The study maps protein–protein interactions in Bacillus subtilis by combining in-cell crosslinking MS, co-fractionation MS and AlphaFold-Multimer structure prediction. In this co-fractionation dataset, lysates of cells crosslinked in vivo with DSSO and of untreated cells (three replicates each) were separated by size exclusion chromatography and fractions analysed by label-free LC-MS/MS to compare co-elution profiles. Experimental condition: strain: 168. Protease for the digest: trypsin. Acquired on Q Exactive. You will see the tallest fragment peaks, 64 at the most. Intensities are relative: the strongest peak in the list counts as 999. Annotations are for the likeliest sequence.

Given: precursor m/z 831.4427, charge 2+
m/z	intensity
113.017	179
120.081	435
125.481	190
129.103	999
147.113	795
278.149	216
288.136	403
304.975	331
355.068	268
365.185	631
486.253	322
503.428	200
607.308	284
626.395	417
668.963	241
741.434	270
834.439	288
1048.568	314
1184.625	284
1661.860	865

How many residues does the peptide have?
Residue count: 14.

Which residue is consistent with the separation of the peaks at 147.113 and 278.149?
The residue matching the gap of 131.036 is methionine (M), residue mass 131.040.

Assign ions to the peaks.
129.10,y1-H2O
147.11,y1
365.19,y3
486.25,b4
1048.57,y9
834.44,y7
607.31,y5
1184.63,b10
278.15,y2

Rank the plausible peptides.
KDELQTIVQELSMK (confident)

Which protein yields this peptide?
Chaperone protein DnaK (dnaK, P17820), residues 558 to 571.

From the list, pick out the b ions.
b4 and b10.

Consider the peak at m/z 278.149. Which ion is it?
m/z 278.149, ion y2, the last 2 residues (MK), charge 1+.

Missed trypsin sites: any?
1 (after K1).